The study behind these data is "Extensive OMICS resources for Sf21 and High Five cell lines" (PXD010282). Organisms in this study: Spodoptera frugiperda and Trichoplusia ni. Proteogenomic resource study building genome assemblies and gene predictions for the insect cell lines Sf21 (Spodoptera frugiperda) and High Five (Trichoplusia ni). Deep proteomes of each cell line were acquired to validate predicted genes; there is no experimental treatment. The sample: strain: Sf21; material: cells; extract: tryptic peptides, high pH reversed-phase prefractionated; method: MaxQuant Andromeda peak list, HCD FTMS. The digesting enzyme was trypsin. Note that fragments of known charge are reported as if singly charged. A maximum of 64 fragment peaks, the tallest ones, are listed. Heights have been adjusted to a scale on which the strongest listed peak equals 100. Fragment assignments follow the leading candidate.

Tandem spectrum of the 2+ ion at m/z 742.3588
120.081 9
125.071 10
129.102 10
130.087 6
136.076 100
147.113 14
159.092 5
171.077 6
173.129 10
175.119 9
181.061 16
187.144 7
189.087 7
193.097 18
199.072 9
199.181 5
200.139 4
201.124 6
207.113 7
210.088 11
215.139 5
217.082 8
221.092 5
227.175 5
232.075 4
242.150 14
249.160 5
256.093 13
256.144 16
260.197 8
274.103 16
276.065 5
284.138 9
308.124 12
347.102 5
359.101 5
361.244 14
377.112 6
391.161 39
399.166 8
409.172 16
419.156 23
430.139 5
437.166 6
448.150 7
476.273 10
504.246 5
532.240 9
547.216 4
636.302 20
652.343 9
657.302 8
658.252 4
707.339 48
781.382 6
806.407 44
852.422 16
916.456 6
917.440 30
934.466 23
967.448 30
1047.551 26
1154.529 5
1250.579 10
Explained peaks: 147.113 is y(1) +K; 260.197 is y(2) +L; 361.244 is y(3) +T; 476.273 is y(4) +D; 636.302 is y(5) +C(cam); 707.339 is y(6) +A; 806.407 is y(7) +V; 934.466 is y(8) +Q; 1047.551 is y(9) +L; 217.082 is b(2) +ES; 274.103 is b(3) +G; 437.166 is b(4) +Y; 129.102 is y(1)-H2O; 130.087 is y(1)-NH3; 916.456 is y(8)-H2O; 917.440 is y(8)-NH3; 199.072 is b(2)-H2O; 256.093 is b(3)-H2O; 419.156 is b(4)-H2O; 532.240 is b(5)-H2O; 189.087 is a(2); 409.172 is a(4); 187.144 is int. TL-CO; 193.097 is int. GY-CO; 215.139 is int. TL; 221.092 is int. GY; 232.075 is int. AC(cam); 242.150 is int. LQ; 276.065 is int. C(cam)D; 308.124 is int. SGY; 347.102 is int. AC(cam)D; 359.101 is int. C(cam)DT-H2O; 377.112 is int. C(cam)DT; 448.150 is int. AC(cam)DT; 136.076 is imm. Y
Plausible peptides:
1) ESGYLQVAC(cam)DTLK, probability 99%
Modified residues: carbamidomethylation on C9 | Chemical formula: C63H102N16O23S | Mass error: +0.4 ppm | Explained intensity: 67% | Precursor neutral mass: 1482.703 Da | Stretches of unproven order: E1-S2